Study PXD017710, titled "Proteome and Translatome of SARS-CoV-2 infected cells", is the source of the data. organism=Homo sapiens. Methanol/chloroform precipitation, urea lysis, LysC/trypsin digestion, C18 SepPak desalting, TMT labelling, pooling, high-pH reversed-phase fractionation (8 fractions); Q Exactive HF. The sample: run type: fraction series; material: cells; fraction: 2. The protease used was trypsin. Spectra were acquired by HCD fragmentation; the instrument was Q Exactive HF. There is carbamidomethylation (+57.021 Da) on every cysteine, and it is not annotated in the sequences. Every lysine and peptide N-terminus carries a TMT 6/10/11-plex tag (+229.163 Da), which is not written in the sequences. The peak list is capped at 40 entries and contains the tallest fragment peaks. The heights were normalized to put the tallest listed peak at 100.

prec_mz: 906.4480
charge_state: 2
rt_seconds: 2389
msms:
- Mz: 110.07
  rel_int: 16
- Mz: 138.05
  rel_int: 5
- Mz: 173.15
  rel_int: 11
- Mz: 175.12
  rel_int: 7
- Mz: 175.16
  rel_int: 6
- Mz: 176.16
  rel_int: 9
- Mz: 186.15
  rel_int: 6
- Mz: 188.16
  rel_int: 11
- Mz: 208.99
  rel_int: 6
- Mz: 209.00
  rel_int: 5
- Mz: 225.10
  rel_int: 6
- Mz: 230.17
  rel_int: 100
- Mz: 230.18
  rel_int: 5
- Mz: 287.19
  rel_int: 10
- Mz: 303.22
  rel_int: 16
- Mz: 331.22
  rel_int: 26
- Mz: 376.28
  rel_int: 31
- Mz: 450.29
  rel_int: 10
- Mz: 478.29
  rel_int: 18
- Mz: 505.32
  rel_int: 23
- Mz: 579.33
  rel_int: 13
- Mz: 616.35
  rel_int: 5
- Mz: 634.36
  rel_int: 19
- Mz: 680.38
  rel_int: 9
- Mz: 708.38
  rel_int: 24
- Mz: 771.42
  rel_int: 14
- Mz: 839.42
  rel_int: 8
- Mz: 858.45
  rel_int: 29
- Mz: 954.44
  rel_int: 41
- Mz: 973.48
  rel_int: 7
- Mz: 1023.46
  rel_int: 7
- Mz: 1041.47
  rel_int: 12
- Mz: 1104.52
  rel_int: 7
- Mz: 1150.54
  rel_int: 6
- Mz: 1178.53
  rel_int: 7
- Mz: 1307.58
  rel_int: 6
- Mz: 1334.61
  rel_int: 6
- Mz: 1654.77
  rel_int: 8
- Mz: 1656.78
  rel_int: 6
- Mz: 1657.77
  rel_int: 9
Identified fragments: 376.28 y(1)+ +K; 505.32 y(2)+ +E; 634.36 y(3)+ +E; 771.42 y(4)+ +H; 858.45 y(5)+ +S; 973.48 y(6)+ +D; 1104.52 y(7)+ +M; 1334.61 y(9)+ +TE; 331.22 b(1)+ +T; 478.29 b(2)+ +F; 579.33 b(3)+ +T; 708.38 b(4)+ +E; 839.42 b(5)+ +M; 954.44 b(6)+ +D; 1041.47 b(7)+ +S; 1178.53 b(8)+ +H; 1307.58 b(9)+ +E; 616.35 y(3)-H2O+; 1023.46 b(7)-H2O+; 303.22 a(1)+; 450.29 a(2)+; 680.38 a(4)+; 1150.54 a(8)+; 225.10 int(SH); 110.07 H immonium; 230.17 whole tag
Sequence: TFTEMDSHEEK [99%]
Mods: only the fixed ones
Formula: C72[13C]8H124N16[15N]2O27S
Intensity explained: 82%
Cleavages seen: 10 of 10
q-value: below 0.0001
From protein: Coatomer subunit delta (ARCN1, P48444)
Residues the ladder does not order: none